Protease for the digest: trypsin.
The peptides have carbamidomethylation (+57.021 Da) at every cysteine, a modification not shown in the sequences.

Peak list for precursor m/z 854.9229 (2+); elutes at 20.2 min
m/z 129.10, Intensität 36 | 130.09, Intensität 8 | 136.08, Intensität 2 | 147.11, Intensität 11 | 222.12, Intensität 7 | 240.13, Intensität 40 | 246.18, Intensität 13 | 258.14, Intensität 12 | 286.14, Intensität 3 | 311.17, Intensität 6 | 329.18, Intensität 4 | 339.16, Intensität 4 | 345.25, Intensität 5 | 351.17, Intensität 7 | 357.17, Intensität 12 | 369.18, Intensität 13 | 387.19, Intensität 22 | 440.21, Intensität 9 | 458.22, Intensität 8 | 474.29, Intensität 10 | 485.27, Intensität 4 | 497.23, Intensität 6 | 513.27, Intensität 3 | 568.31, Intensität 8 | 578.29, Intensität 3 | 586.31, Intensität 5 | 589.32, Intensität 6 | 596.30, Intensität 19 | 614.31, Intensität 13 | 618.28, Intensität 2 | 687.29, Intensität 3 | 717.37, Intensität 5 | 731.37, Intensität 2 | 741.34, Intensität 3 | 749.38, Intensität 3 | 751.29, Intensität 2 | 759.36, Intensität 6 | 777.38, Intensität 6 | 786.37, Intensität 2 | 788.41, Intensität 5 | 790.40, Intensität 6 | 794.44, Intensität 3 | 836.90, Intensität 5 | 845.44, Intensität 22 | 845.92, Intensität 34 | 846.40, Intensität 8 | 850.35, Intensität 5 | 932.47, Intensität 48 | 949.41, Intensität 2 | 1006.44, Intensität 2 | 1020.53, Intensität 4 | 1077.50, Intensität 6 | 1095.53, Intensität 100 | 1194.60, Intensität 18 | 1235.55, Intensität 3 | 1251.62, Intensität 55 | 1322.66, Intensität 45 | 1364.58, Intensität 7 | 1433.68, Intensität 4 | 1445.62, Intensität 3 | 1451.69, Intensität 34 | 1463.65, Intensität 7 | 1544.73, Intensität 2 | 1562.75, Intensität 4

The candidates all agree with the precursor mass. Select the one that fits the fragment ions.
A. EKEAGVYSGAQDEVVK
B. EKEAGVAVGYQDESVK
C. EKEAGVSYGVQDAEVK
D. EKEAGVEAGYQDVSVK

Option A. b and y ions matched to peaks: 25 for A, 14 for B, 16 for C and 14 for D.

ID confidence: 99%
Peak annotations: y1+ (147.11), y2+ (246.18), y3+ (345.25), y4+ (474.29), y5+ (589.32), y6+ (717.37), y7+ (788.41), y8+ (845.44), y9+ (932.47), y10+ (1095.53), y11+ (1194.60), y12+ (1251.62), y13+ (1322.66), y14+ (1451.69), y15++ (790.40), b2+ (258.14), b3+ (387.19), b4+ (458.22), b6+ (614.31), b7+ (777.38), b12+ (1235.55), b12++ (618.28), b13+ (1364.58), b14+ (1463.65), b15+ (1562.75), y1-H2O+ (129.10), y1-NH3+ (130.09), y14-H2O+ (1433.68), b2-H2O+ (240.13), b3-H2O+ (369.18), b4-H2O+ (440.21), b5-H2O+ (497.23), b6-H2O+ (596.30), b7-H2O+ (759.36), b15-H2O+ (1544.73), a6+ (586.31), a7+ (749.38), precursor-H2O++ (845.92), precursor-NH3++ (846.40), int(KEA-H2O) (311.17), int(KEA) (329.18), int(EAGV) (357.17), imm(Y) (136.08)